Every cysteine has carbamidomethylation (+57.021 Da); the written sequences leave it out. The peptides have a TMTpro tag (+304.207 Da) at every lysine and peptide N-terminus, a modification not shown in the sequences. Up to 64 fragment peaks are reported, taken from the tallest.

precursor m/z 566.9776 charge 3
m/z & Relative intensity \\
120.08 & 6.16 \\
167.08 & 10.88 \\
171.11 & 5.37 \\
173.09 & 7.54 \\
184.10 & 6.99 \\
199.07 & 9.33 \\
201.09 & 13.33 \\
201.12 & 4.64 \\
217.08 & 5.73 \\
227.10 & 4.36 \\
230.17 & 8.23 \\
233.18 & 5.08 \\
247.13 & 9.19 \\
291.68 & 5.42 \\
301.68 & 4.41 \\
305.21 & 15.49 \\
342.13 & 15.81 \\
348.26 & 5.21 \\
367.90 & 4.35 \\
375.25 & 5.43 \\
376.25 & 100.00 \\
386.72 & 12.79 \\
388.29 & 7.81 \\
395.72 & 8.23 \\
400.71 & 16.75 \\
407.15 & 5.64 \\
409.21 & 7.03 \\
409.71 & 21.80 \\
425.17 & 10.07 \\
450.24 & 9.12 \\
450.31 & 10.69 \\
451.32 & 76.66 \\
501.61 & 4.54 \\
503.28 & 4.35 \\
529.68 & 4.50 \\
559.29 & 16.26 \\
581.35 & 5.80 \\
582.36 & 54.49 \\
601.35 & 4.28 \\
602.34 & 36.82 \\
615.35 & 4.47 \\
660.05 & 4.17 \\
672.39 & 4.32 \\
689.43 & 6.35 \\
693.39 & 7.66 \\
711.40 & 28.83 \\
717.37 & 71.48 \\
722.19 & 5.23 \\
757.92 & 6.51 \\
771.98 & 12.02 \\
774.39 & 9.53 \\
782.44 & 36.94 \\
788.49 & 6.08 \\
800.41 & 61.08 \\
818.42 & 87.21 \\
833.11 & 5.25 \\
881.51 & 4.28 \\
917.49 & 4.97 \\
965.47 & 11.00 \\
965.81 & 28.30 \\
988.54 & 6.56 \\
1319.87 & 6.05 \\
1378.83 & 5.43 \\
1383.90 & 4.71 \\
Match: APEDTVAEMK
Confidence: near certain
PTMs: only the fixed ones
Error: -2.7 ppm
Intensity explained: 66%
Bonds covered: 8 of 9
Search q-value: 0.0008
Protein: Microtubule-associated protein 1A (MAP1A, P78559)
Protein positions: 1510-1519
Species: Homo sapiens
Peak assignments: 451.32 -> y1, 582.36 -> y2, 291.68 -> y2^2+, 711.40 -> y3, 782.44 -> y4, 881.51 -> y5, 376.25 -> b1, 602.34 -> b3, 717.37 -> b4, 818.42 -> b5, 917.49 -> b6, 693.39 -> y3-H2O, 800.41 -> b5-H2O, 348.26 -> a1, 171.11 -> internal VA, 173.09 -> internal AE-CO, 199.07 -> internal DT-H2O, 201.09 -> internal AE, 201.12 -> internal TV, 217.08 -> internal DT, 227.10 -> internal PE, 342.13 -> internal PED, 305.21 -> tag ion

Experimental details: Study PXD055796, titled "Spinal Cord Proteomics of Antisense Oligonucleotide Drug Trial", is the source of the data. Organism of origin: Homo sapiens. Digestion enzyme: trypsin. Measured on Orbitrap Astral (HCD).